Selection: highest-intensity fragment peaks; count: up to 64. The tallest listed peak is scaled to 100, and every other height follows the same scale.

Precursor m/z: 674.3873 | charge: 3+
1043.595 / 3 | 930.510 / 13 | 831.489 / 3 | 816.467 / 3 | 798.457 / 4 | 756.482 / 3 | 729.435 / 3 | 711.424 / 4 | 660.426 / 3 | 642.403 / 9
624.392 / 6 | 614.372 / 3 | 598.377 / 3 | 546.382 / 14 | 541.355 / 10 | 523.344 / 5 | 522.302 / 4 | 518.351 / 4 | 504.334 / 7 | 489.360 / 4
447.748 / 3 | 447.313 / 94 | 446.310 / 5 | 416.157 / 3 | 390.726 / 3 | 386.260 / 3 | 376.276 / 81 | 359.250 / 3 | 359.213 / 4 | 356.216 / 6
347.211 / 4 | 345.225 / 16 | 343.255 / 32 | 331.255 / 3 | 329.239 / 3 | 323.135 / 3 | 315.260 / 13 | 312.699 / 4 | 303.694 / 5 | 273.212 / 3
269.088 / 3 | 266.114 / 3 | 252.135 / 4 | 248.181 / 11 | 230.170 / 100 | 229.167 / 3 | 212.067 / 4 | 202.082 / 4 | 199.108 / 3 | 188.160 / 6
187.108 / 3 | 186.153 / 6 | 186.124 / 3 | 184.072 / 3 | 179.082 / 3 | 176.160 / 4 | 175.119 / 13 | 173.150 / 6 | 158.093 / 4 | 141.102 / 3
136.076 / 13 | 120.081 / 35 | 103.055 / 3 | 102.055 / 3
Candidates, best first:
1. (+229.16)-LPTTSSNLFGNNVAK(+229.16), 99%
Modifications: a TMT 6/10/11-plex tag on the N-terminus and a TMT 6/10/11-plex tag on K15; Elemental formula: C84[13C]8H151N21[15N]2O27; Calculated mass: 2020.1359 Da; Measured neutral mass: 2020.140 Da; Order taken from the database: P2-T3, G10-N11
Explained peaks:
1043.595 / 3 "b8" | 930.510 / 13 "b7" | 831.489 / 3 "y6" | 816.467 / 3 "b6" | 798.457 / 4 "b6-H2O" | 756.482 / 3 "?" | 729.435 / 3 "b5" | 711.424 / 4 "b5-H2O" | 660.426 / 3 "y4" | 642.403 / 9 "b4"
624.392 / 6 "b4-H2O" | 614.372 / 3 "?" | 598.377 / 3 "?" | 546.382 / 14 "y3" | 541.355 / 10 "b3" | 523.344 / 5 "b3-H2O" | 522.302 / 4 "?" | 518.351 / 4 "?" | 504.334 / 7 "?" | 489.360 / 4 "?"
447.748 / 3 "?" | 447.313 / 94 "y2" | 446.310 / 5 "?" | 416.157 / 3 "?" | 390.726 / 3 "?" | 386.260 / 3 "?" | 376.276 / 81 "y1" | 359.250 / 3 "y1-NH3" | 359.213 / 4 "?" | 356.216 / 6 "?"
347.211 / 4 "?" | 345.225 / 16 "?" | 343.255 / 32 "b1" | 331.255 / 3 "?" | 329.239 / 3 "?" | 323.135 / 3 "?" | 315.260 / 13 "a1" | 312.699 / 4 "?" | 303.694 / 5 "?" | 273.212 / 3 "?"
269.088 / 3 "?" | 266.114 / 3 "?" | 252.135 / 4 "?" | 248.181 / 11 "?" | 230.170 / 100 "whole tag" | 229.167 / 3 "?" | 212.067 / 4 "?" | 202.082 / 4 "int(SN)" | 199.108 / 3 "int(PT)" | 188.160 / 6 "?"
187.108 / 3 "?" | 186.153 / 6 "?" | 186.124 / 3 "?" | 184.072 / 3 "int(SN-H2O)" | 179.082 / 3 "?" | 176.160 / 4 "?" | 175.119 / 13 "?" | 173.150 / 6 "?" | 158.093 / 4 "?" | 141.102 / 3 "?"
136.076 / 13 "?" | 120.081 / 35 "imm F" | 103.055 / 3 "?" | 102.055 / 3 "?"

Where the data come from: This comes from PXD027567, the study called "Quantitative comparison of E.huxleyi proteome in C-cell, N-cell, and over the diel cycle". Biological source: Emiliania huxleyi. Quantitative TMT proteomics of whole-cell Emiliania huxleyi proteome over a 24 hour light/dark cycle, and comparing calcifying C-cells with non-calcifying N-cells. The design samples time points across the diel cycle. Protein digestion was performed with trypsin. The fragmentation method was HCD, and the measurements were made on Q Exactive HF.